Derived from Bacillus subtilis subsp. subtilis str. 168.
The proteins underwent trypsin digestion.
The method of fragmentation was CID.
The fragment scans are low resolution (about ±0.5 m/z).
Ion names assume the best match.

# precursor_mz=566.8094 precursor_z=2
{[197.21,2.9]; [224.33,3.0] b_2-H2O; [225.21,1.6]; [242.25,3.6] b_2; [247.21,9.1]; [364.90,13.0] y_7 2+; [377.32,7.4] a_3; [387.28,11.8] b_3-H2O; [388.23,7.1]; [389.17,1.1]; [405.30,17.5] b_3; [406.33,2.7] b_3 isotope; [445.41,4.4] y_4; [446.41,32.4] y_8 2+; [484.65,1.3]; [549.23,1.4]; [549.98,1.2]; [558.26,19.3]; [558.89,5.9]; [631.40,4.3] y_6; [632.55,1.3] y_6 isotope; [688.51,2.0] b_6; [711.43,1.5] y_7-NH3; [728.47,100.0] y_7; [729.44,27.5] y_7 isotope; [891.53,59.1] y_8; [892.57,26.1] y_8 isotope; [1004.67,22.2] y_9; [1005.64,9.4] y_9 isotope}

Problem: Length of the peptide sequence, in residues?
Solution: A total of 10 residues.

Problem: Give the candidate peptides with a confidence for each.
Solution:
  KIYPGENVGR - confident

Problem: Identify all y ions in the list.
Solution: y4, y6, y7, y8 and y9.